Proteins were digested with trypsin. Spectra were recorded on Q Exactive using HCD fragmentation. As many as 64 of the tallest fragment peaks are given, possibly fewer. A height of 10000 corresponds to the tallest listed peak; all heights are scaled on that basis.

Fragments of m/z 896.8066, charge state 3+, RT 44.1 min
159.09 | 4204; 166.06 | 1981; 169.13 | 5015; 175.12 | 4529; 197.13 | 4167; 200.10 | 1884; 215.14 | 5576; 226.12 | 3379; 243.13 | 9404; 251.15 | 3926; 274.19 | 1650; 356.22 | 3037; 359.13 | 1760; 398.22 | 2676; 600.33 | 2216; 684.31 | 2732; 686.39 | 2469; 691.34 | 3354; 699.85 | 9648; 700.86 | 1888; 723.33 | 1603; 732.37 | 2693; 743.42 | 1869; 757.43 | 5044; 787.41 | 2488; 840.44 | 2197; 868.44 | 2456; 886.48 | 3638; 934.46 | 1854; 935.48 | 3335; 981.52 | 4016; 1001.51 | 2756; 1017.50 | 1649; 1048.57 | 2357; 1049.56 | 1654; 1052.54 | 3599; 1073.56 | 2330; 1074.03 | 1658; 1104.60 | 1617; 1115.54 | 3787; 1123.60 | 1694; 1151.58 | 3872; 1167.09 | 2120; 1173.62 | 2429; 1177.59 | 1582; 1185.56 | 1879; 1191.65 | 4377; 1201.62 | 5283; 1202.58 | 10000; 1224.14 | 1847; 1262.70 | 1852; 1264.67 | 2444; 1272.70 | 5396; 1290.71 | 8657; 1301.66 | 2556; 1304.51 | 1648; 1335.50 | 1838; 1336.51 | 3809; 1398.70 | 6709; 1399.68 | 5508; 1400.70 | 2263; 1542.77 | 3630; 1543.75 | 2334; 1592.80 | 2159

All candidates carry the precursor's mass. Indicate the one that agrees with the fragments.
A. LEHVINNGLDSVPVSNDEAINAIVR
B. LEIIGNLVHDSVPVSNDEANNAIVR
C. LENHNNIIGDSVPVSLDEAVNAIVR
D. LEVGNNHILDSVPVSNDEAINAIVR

Answer: B
The matched b and y ions number 5 for A, 18 for B, 4 for C and 5 for D.

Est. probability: 0.99
Annotation: 175.12 -> y1+; 274.19 -> y2+; 686.39 -> y6+; 757.43 -> y7+; 886.48 -> y8+; 1001.51 -> y9+; 1115.54 -> y10+; 1202.58 -> y11+; 1301.66 -> y12+; 1398.70 -> y13+; 699.85 -> y13++; 1167.09 -> y22++; 243.13 -> b2+; 356.22 -> b3+; 1104.60 -> b10+; 1191.65 -> b11+; 1290.71 -> b12+; 1151.58 -> b22++; 1185.56 -> y11-NH3+; 691.34 -> y13-NH3++; 1173.62 -> b11-H2O+; 1272.70 -> b12-H2O+; 215.14 -> a2+; 1262.70 -> a12+; 169.13 -> int. VP-CO; 197.13 -> int. VP